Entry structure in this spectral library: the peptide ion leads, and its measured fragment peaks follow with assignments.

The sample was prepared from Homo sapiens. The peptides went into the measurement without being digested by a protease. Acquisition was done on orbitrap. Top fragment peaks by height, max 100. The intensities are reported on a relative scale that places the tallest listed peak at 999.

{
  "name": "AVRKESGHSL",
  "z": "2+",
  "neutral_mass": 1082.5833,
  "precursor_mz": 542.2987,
  "mz_values": [84.081, 86.097, 110.071, 129.102, 132.102, 143.118, 171.113, 173.129, 219.134, 225.099, 327.214, 338.183, 356.193, 378.176, 410.232, 410.727, 415.719, 424.728, 440.238, 455.307, 524.785, 533.794, 534.281, 584.354, 671.383, 688.409, 700.409, 728.404, 757.385, 837.464, 847.455, 861.468, 865.463, 883.475, 889.464, 906.476, 916.464, 924.499, 934.485, 952.496, 970.501, 1002.563, 1019.583, 1037.587, 1047.559, 1065.579, 1083.589],
  "intensity_values": [17, 12, 81, 18, 21, 36, 14, 14, 69, 11, 19, 17, 20, 11, 12, 13, 10, 15, 14, 12, 19, 22, 10, 31, 15, 22, 12, 84, 14, 506, 90, 23, 820, 54, 16, 77, 23, 150, 250, 414, 239, 24, 173, 34, 71, 571, 999],
  "label": ["imm(K-NH3)", "imm(L/I)", "imm(H)", "", "y_1", "a_2", "b_2", "", "y_2", "", "b_3", "y_3-H2O", "y_3", "", "", "", "", "", "", "b_4", "", "", "", "b_5", "b_6", "", "a_7", "b_7", "y_7", "a_8", "b_8-H2O", "", "b_8", "", "", "", "", "a_9", "b_9-H2O", "b_9", "", "", "", "", "", "", "precursor"]
}
Certainty: 0.99

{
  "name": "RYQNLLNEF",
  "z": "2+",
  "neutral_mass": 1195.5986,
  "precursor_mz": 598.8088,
  "mz_values": [84.044, 84.061, 84.081, 86.097, 87.056, 88.484, 102.055, 110.071, 112.087, 120.081, 129.102, 130.049, 130.065, 130.462, 136.076, 146.450, 149.061, 157.107, 160.270, 166.086, 175.086, 182.082, 185.055, 199.071, 199.180, 200.138, 202.083, 211.106, 215.093, 216.098, 218.115, 221.091, 226.082, 228.134, 231.112, 231.965, 235.145, 240.953, 244.092, 255.181, 259.108, 277.118, 280.128, 281.639, 295.130, 307.369, 315.670, 320.169, 324.184, 328.127, 338.181, 340.150, 341.216, 346.143, 357.176, 373.149, 375.120, 384.696, 392.143, 406.042, 420.233, 441.212, 448.228, 459.222, 500.709, 534.278, 545.248, 562.272, 630.337, 647.360, 658.329, 675.356, 760.445, 771.410, 785.298, 788.439, 805.474, 857.461, 874.487, 877.317, 885.449, 902.483, 933.451, 1003.524, 1014.493, 1031.524, 1114.281, 1196.605],
  "intensity_values": [118, 11, 26, 797, 102, 13, 155, 22, 12, 441, 56, 11, 20, 15, 170, 19, 12, 12, 11, 362, 15, 25, 15, 20, 14, 15, 13, 15, 14, 174, 90, 77, 178, 73, 108, 14, 14, 16, 304, 14, 13, 399, 16, 56, 29, 13, 30, 23, 27, 29, 76, 30, 14, 21, 49, 24, 13, 18, 32, 13, 20, 21, 175, 19, 19, 27, 30, 727, 34, 489, 109, 999, 476, 27, 20, 878, 19, 23, 179, 21, 59, 764, 23, 256, 34, 454, 23, 90],
  "label": ["imm(E-H2O)", "", "", "imm(L/I)", "imm(N)", "", "imm(E)", "", "imm(R-NH3)", "imm(F)", "", "", "", "", "imm(Y)", "", "", "", "", "y_1", "", "", "", "", "", "int NL-CO", "", "", "", "int NE-CO", "", "", "int NE-H2O", "int NL", "", "", "", "", "int NE", "", "", "y_2-H2O", "", "b_4^2", "y_2", "", "", "b_2", "", "", "b_5^2", "", "int NLL", "", "int LNE", "", "", "", "y_3-NH3", "", "a_3", "", "b_3", "", "", "a_4", "b_4-NH3", "b_4", "", "a_5", "b_5-NH3", "b_5", "a_6", "b_6-NH3", "", "b_6", "", "", "a_7", "", "b_7-NH3", "b_7", "", "a_8", "b_8-NH3", "b_8", "", "precursor"]
}
Certainty: 0.99

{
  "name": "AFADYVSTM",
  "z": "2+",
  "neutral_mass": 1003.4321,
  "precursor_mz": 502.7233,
  "mz_values": [70.065, 72.081, 74.061, 84.045, 86.097, 101.071, 102.055, 102.092, 104.053, 115.087, 120.081, 127.087, 133.032, 136.076, 143.082, 145.097, 145.192, 149.045, 150.058, 155.081, 161.092, 166.086, 167.055, 171.076, 173.092, 182.082, 187.070, 189.087, 190.053, 191.118, 199.144, 201.086, 203.102, 205.101, 213.087, 219.113, 226.118, 231.097, 233.094, 235.107, 235.143, 237.124, 241.082, 243.165, 244.129, 251.105, 259.092, 261.643, 263.138, 266.115, 270.144, 271.109, 273.158, 279.097, 284.126, 290.150, 299.060, 302.115, 304.131, 312.118, 320.126, 330.127, 334.140, 337.151, 338.138, 350.133, 355.161, 360.142, 368.670, 372.153, 378.167, 403.196, 405.174, 408.190, 413.165, 415.146, 421.214, 431.177, 443.235, 449.204, 459.223, 469.213, 474.199, 484.206, 497.199, 523.213, 540.244, 541.289, 558.218, 568.241, 626.385, 653.371, 654.375, 738.467, 739.465, 766.449, 767.461, 768.451, 810.487, 838.491],
  "intensity_values": [91, 181, 342, 59, 615, 16, 127, 27, 360, 21, 896, 22, 219, 478, 80, 74, 19, 19, 966, 122, 125, 277, 18, 25, 139, 17, 21, 240, 95, 999, 26, 93, 83, 21, 68, 444, 59, 132, 89, 22, 86, 152, 38, 17, 21, 414, 123, 22, 70, 19, 18, 18, 15, 128, 137, 57, 110, 207, 17, 234, 91, 133, 170, 107, 41, 511, 87, 112, 18, 17, 68, 41, 119, 28, 80, 37, 25, 126, 41, 121, 32, 30, 71, 31, 30, 20, 80, 34, 47, 126, 42, 206, 430, 45, 219, 31, 190, 41, 79, 91],
  "label": ["", "imm(V)", "imm(T)", "", "", "", "", "", "imm(M)", "", "imm(F)", "", "", "imm(Y)", "", "", "", "", "y_1", "", "", "", "", "", "", "", "", "", "", "a_2", "", "", "", "", "", "b_2", "", "", "y_2-H2O", "", "", "", "", "", "", "y_2", "", "", "", "", "", "", "", "", "", "b_3", "", "", "", "", "y_3-H2O", "", "int FAD", "", "y_3", "int ADY", "", "", "", "", "int DYV", "", "b_4", "", "", "", "", "", "", "int ADYV", "", "", "", "", "int FADY", "", "a_5", "", "", "b_5", "", "", "", "", "", "", "", "", "", ""]
}
Certainty: 0.99